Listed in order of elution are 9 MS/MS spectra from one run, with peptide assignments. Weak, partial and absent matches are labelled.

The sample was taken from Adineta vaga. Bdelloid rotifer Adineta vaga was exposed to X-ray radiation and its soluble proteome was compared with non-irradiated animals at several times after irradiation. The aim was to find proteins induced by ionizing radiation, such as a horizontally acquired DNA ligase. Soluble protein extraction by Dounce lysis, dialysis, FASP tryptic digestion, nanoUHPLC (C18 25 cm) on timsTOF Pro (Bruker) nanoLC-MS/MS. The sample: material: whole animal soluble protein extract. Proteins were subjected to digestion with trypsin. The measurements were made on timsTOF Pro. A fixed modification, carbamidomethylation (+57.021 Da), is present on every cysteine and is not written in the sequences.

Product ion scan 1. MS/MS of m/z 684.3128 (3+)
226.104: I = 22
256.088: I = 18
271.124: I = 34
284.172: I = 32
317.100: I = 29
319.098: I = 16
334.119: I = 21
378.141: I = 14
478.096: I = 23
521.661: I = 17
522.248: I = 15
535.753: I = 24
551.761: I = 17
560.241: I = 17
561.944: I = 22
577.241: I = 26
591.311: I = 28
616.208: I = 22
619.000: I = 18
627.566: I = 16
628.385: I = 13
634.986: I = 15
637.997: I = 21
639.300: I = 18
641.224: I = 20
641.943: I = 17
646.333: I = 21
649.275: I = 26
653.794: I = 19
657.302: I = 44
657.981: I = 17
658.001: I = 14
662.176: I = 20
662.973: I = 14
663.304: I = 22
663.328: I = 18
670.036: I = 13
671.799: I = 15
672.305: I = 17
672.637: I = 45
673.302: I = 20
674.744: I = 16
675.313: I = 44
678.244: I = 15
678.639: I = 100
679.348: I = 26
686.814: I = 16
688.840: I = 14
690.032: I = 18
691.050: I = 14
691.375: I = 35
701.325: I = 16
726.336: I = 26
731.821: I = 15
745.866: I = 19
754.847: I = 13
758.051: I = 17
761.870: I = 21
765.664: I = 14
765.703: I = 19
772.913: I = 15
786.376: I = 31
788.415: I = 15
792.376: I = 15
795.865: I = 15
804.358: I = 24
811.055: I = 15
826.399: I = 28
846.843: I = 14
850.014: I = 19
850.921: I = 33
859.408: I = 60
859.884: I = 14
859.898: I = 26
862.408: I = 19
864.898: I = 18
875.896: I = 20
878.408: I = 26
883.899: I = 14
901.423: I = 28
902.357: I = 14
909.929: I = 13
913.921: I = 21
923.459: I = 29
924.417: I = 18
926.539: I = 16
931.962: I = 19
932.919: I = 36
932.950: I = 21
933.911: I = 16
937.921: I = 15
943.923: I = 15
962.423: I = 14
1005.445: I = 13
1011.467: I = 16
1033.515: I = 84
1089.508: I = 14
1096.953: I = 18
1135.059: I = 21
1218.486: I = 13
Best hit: no reliable match

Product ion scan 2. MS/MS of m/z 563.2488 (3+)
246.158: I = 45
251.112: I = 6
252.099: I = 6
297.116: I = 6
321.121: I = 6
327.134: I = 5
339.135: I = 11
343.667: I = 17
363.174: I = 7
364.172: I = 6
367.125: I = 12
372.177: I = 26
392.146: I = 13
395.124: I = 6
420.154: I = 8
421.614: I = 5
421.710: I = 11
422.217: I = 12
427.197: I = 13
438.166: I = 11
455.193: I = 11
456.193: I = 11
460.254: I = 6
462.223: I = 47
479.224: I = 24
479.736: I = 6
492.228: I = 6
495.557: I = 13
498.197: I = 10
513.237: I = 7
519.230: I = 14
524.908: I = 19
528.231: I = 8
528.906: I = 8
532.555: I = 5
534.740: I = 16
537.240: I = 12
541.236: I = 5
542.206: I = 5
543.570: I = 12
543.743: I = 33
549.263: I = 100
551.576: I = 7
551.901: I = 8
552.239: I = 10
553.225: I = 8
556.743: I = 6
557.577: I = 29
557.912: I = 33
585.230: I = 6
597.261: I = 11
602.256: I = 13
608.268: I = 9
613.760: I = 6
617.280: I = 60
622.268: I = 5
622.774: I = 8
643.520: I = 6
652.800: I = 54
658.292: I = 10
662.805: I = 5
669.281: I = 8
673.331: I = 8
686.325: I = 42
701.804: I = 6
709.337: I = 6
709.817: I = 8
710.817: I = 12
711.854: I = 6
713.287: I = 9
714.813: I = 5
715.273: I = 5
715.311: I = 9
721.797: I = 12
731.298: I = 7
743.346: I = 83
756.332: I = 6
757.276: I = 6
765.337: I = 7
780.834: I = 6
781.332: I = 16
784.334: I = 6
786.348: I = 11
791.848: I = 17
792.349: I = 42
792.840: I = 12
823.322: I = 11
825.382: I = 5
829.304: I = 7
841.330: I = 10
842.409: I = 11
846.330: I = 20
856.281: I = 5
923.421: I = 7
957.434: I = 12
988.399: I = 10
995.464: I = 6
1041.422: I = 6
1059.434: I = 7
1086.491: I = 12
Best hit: DAT[Dehydrated]NAFEDVGHSTDAR
Confidence in the match: low
Also possible: D[Dehydrated]ATNAFEDVGHSTDAR (very low)
The doubt is over which residue is modified.
Peak assignments for the first candidate:
246.16 y2
252.10 b3-H2O
343.67 y6^2
363.17 y7-H2O^2
367.13 b4-NH3
372.18 y7^2
392.15 internal-FED
421.71 y8^2
427.20 a5
438.17 b5-NH3
455.19 b5
479.22 y9^2
524.91 y15^3
534.74 y10-H2O^2
543.74 y10^2
549.26 y5
557.58 parent-NH3^3
557.91 parent-NH3^3 isotope
585.23 b6-NH3
602.26 b6
608.27 y11-H2O^2
613.76 b12^2
617.28 y11^2
652.80 y12^2
686.33 y6
709.82 y13^2
713.29 b7-H2O
721.80 b14^2
731.30 b7
743.35 y7
825.38 y8-NH3
829.30 b8-NH3
842.41 y8
846.33 b8
957.43 y9
1086.49 y10

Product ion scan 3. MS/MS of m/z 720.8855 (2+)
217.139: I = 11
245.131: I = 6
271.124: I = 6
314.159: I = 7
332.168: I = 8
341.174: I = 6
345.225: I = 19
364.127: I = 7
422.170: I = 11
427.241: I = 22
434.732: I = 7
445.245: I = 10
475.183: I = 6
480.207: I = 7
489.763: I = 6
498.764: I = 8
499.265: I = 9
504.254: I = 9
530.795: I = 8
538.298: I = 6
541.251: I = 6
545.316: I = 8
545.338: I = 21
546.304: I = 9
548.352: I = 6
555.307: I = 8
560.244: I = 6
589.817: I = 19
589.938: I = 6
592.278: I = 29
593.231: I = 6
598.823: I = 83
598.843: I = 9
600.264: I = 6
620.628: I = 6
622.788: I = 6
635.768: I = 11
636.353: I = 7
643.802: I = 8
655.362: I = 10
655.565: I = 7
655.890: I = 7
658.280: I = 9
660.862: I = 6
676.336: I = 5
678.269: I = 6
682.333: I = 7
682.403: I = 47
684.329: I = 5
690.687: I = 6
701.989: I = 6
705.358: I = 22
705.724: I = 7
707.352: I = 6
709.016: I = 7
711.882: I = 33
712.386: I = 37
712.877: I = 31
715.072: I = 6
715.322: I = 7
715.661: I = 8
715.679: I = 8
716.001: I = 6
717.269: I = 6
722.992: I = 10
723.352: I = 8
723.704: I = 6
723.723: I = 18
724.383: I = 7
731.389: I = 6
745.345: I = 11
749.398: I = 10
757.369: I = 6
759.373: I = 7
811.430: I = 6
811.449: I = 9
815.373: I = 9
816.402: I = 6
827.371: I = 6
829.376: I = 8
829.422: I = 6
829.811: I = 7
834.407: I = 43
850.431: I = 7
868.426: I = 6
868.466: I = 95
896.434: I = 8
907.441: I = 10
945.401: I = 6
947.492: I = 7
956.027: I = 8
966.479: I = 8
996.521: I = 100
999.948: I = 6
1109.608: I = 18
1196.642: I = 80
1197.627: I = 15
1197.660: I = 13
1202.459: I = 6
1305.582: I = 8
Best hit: not identified

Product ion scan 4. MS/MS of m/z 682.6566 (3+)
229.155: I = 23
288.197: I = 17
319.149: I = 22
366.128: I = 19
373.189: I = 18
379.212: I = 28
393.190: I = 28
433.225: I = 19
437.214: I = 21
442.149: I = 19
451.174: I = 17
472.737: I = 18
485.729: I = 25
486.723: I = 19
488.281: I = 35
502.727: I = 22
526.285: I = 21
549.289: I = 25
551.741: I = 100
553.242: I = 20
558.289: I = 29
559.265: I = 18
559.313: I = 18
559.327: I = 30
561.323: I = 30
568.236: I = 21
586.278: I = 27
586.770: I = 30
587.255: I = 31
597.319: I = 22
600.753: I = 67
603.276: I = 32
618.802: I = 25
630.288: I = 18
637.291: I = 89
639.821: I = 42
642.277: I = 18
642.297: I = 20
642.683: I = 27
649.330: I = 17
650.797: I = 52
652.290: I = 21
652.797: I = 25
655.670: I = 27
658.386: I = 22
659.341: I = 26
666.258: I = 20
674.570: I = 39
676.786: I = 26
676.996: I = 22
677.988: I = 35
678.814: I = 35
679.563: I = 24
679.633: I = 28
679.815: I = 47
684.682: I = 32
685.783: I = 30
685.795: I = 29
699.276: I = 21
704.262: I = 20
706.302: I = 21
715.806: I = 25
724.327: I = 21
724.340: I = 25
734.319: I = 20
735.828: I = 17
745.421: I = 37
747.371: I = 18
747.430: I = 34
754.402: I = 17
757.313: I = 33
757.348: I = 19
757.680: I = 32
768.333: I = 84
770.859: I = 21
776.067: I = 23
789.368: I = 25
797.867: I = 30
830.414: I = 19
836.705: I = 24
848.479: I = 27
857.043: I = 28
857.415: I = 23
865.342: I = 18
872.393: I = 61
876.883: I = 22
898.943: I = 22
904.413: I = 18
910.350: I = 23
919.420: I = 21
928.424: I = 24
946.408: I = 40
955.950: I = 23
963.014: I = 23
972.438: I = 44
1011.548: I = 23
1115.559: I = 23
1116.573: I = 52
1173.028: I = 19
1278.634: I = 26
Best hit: HLDAAEMYGT[Dehydrated]ETSIGEALR
Confidence in the match: very low
Also possible: HLDAAEMYGTE[Dehydrated]TSIGEALR (very low); HLDAAEMYGTET[Dehydrated]SIGEALR (very low)
The doubt is over which residue is modified.
Peak assignments for the first candidate:
319.15 b6^2
437.21 b4
488.28 y4
549.29 y11-H2O^2
558.29 y11^2
600.75 b11^2
637.29 b6
639.82 y12^2
642.28 b12-H2O^2
658.39 y6
685.78 b13-H2O^2
745.42 y7
768.33 b7
1115.56 y11
1278.63 y12

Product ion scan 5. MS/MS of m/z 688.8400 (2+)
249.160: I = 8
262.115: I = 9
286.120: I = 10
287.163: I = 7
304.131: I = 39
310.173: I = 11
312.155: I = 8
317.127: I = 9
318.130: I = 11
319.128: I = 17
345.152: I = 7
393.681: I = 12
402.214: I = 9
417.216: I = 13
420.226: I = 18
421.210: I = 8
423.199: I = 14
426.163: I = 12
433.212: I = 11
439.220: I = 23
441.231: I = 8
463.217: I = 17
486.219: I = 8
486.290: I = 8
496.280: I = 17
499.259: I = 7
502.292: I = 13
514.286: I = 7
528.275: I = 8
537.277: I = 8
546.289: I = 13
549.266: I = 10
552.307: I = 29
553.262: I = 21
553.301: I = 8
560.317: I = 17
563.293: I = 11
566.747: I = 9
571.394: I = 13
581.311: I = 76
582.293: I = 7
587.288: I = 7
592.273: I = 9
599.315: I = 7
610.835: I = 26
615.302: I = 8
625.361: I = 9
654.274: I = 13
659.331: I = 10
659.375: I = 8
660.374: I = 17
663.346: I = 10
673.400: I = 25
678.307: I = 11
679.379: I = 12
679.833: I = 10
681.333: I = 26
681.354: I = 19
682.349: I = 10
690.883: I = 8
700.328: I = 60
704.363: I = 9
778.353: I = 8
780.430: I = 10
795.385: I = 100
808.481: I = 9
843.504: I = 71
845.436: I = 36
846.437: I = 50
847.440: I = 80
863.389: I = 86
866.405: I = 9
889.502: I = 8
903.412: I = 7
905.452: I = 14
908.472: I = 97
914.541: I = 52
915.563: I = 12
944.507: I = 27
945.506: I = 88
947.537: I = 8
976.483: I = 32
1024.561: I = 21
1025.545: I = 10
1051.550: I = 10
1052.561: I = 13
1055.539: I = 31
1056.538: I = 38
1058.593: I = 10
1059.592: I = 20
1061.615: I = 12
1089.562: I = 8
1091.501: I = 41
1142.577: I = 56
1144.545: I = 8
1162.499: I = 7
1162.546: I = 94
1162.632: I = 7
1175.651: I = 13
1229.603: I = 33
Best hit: unknown

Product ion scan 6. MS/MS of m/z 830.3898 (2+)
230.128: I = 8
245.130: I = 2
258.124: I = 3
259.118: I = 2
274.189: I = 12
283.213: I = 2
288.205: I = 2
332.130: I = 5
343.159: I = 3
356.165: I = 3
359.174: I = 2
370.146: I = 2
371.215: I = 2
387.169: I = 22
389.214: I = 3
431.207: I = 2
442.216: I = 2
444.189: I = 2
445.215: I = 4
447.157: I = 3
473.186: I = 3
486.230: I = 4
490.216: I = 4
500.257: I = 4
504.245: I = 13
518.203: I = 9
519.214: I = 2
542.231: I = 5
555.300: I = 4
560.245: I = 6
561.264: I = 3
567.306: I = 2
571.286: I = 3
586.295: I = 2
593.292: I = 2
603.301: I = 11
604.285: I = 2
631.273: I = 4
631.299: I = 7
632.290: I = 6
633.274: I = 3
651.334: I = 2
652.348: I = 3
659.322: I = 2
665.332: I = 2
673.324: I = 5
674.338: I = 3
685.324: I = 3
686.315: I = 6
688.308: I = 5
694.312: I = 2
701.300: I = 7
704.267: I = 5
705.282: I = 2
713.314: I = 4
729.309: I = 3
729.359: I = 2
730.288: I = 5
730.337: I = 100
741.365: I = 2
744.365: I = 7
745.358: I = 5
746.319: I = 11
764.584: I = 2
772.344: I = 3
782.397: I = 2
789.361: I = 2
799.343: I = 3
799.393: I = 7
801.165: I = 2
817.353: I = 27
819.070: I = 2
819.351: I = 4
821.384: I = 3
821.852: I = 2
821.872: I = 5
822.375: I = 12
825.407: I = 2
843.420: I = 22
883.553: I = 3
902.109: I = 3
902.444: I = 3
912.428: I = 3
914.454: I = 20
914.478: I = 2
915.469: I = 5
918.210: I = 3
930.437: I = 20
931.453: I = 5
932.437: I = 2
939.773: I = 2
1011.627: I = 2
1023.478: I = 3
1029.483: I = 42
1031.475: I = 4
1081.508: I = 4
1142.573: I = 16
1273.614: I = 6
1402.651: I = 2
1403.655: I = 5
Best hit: WAEMLDALPEN[Deamidated]DVR
Confidence in the match: very high
Share of listed intensity explained: 64%
Peak assignments:
230.13 a2
245.13 internal-ML
258.12 b2
274.19 y2
332.13 internal-AEM
359.17 a3
387.17 b3
389.21 y3
445.22 internal-AEML
486.23 y4-H2O
490.22 a4
504.25 y4
518.20 b4
603.30 a5
631.30 b5
633.27 y5
713.31 y6-NH3
730.34 y6
746.32 b6
789.36 a7
799.34 b7-H2O
817.35 b7
821.38 parent-H2O^2
821.87 parent-NH3^2
825.41 y7-H2O
843.42 y7
902.44 a8
912.43 b8-H2O
914.45 y8
930.44 b8
1029.48 y9
1142.57 y10
1273.61 y11
1402.65 y12

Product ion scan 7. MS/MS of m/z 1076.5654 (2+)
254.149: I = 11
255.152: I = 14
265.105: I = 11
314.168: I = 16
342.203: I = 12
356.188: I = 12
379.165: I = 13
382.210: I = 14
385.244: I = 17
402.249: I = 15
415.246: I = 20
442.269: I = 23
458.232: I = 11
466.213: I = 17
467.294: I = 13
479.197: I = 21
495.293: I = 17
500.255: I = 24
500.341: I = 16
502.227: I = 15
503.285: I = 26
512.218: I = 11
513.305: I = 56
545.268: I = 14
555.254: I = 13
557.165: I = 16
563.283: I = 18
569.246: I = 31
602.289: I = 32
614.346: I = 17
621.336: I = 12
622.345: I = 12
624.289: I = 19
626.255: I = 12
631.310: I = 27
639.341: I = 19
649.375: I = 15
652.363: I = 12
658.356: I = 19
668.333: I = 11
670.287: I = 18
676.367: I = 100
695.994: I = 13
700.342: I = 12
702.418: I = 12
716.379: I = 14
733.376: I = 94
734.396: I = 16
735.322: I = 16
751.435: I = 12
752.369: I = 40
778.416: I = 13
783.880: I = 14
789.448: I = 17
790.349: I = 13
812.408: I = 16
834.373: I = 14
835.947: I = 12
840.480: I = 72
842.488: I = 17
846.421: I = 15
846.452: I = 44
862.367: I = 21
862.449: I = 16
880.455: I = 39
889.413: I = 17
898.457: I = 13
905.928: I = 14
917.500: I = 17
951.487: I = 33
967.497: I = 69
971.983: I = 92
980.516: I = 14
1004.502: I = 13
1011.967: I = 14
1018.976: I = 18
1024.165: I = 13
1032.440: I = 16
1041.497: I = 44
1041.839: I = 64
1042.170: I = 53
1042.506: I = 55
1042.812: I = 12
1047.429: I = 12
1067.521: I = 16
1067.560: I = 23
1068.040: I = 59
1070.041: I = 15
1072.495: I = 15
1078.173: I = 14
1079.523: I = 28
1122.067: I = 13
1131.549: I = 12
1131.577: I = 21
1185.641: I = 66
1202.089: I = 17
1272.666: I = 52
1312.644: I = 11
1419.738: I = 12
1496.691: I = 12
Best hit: SLLSQFGFSPELLENE[Methyl]SIK
Confidence in the match: very low
Also possible: SLLSQFGFSPELIENE[Methyl]SIK (very low); SLLSQFGFSPELLE[Methyl]NESIK (very low)
Peak assignments for the first candidate:
658.36 b6-H2O
676.37 b6
733.38 b7
812.41 y14^2
846.45 y7
862.45 b8-H2O
880.46 b8
967.50 b9
1067.56 parent-H2O^2
1068.04 parent-NH3^2
1185.64 y10
1272.67 y11
1419.74 b13

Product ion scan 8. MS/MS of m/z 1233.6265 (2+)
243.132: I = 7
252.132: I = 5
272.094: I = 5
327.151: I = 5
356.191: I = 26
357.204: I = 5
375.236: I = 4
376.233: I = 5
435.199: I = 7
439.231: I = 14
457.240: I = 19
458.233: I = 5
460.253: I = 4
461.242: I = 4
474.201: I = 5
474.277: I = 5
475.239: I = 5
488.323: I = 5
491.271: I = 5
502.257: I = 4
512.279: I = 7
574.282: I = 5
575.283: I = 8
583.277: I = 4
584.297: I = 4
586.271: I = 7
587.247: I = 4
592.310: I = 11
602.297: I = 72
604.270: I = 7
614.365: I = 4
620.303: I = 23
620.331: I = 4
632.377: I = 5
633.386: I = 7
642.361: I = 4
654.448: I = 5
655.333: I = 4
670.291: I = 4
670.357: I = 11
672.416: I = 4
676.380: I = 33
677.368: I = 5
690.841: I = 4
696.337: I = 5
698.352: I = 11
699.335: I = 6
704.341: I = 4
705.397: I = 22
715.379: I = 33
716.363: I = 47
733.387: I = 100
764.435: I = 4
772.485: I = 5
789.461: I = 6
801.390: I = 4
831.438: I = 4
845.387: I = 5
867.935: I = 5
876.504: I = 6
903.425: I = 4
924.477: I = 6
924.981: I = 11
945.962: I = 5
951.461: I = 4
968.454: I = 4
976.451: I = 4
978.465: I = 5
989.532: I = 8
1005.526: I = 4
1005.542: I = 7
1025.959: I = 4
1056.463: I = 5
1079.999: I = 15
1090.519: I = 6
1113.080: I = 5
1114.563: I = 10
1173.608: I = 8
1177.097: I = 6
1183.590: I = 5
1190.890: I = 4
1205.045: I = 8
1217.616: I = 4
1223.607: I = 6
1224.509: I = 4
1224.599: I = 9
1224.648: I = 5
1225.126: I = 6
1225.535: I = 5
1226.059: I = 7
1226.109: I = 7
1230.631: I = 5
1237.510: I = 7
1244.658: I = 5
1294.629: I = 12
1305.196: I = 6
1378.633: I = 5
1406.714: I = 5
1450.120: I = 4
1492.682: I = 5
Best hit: NQLTYLPVEIAGCESLGMLSLR with an M+2 precursor
Confidence in the match: high
Share of listed intensity explained: 50%
Peak assignments:
243.13 internal-EI
356.19 b3
375.24 y3
439.23 b4-H2O
457.24 b4
488.32 y4
592.31 a5
602.30 b5-H2O
620.30 b5
676.38 y6
705.40 a6
715.38 b6-H2O
716.36 b6-NH3
733.39 b6
789.46 y7
876.50 y8
1005.54 y9
1223.61 parent-H2O^2
1224.65 b11-H2O
1406.71 y13

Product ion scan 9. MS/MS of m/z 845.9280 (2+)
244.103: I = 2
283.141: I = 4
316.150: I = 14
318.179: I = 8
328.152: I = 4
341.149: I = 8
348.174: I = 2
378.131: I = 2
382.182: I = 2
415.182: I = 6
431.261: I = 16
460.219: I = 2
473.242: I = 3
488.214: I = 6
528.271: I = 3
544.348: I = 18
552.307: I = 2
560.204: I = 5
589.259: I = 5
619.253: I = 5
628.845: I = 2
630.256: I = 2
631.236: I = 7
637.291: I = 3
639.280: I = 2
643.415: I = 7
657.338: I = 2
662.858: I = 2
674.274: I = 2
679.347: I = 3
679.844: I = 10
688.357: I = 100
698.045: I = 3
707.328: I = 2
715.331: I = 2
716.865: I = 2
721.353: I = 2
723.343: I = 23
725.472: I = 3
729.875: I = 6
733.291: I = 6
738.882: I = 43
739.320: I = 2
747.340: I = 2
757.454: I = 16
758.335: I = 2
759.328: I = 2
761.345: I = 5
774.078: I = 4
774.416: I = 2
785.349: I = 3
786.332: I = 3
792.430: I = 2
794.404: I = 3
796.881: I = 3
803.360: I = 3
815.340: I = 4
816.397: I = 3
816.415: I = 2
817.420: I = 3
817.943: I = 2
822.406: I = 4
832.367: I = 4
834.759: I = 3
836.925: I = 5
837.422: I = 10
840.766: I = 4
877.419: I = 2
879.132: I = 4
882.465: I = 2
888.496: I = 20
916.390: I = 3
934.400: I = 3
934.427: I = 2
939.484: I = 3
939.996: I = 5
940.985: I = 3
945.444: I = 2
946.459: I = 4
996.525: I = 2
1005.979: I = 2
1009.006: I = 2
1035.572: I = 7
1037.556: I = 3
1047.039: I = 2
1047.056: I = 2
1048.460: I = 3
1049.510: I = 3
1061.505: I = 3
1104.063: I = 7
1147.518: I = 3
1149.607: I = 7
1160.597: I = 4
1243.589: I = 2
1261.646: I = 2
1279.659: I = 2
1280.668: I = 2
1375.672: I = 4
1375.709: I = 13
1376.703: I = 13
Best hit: DVTPQ[Deamidated]NFMNVLLGNK
Confidence in the match: high
Share of listed intensity explained: 61%
Peak assignments:
316.15 b3
318.18 y3
328.15 internal-TPQ[Deamidated]
341.15 internal-PQ[Deamidated]N
431.26 y4
488.21 internal-PQ[Deamidated]NF
544.35 y5
619.25 internal-PQ[Deamidated]NFM
643.42 y6
679.84 y12-NH3^2
688.36 y12^2
729.88 y13-H2O^2
738.88 y13^2
757.45 y7
785.35 b7-H2O
786.33 b7-NH3
803.36 b7
836.93 parent-H2O^2
837.42 parent-NH3^2
888.50 y8
916.39 b8-H2O
934.40 b8
1035.57 y9
1147.52 b10
1149.61 y10
1261.65 y11-NH3
1375.71 y12
1376.70 y12 isotope